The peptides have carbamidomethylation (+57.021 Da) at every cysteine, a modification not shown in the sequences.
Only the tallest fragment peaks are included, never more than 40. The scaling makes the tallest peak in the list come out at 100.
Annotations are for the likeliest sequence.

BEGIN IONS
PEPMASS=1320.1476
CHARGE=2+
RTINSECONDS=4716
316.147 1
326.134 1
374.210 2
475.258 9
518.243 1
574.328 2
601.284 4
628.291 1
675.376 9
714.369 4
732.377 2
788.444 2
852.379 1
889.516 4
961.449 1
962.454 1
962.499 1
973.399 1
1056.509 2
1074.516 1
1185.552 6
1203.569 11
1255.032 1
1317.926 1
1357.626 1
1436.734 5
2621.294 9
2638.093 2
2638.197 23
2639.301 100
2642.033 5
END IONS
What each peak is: 374.210 -> y3+ | 475.258 -> y4+ | 574.328 -> y5+ | 675.376 -> y6+ | 889.516 -> y8+ | 1436.734 -> y13+ | 316.147 -> b3+ | 518.243 -> b5+ | 732.377 -> b7+ | 961.449 -> b9+ | 1074.516 -> b10+ | 1203.569 -> b11+ | 1357.626 -> b13+ | 601.284 -> b6-H2O+ | 714.369 -> b7-H2O+ | 1056.509 -> b10-H2O+ | 1185.552 -> b11-H2O+ | 2639.301 -> precursor+ | 962.454 -> b9+ iso1
First choice: DVTTTTLNDLEPGTEYTITVTAQR
Probability: 99%
Not ruled out: nothing close
Formula: C112H183N29O44
Calculated monoisotopic mass: 2638.2974 Da
Mass error: -6.3 ppm
Bonds covered: 12 of 23
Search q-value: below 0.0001
Protein match: Tenascin-R isoform X1 (tnr, A0A1S3R1R4)
Neutral mass: 2638.281 Da

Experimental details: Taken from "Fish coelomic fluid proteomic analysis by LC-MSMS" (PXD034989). Proteins were proteolysed with trypsin. The spectra were recorded on timsTOF Pro.